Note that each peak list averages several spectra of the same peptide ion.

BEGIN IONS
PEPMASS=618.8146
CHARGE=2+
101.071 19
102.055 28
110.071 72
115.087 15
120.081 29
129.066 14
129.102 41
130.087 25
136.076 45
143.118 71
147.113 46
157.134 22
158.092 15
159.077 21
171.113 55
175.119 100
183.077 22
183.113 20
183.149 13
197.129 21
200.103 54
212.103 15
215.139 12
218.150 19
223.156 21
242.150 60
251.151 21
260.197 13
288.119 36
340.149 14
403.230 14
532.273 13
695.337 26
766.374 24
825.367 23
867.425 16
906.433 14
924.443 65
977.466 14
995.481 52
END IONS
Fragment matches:
175.119 y_1
403.230 y_3
532.273 y_4
695.337 y_5
766.374 y_6
867.425 y_7
924.443 y_8
995.481 y_9
129.066 b_2
242.150 b_3
158.092 y_1-NH3
906.433 y_8-H2O
977.466 y_9-H2O
101.071 a_2
159.077 internal GT
102.055 imm(E)
136.076 imm(Y)
Rank 1: GALAGTAYEIDR [very strong]
Theoretical neutral mass: 1235.6146 Da | Cleavages seen: 9 of 11 | Protein match: Argininosuccinate lyase (argH, P11447) | Residues: 198-209 | Order not fixed by the main ion series: G1-A2, I10-D11

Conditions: Material from Escherichia coli was analysed. The method of fragmentation was HCD.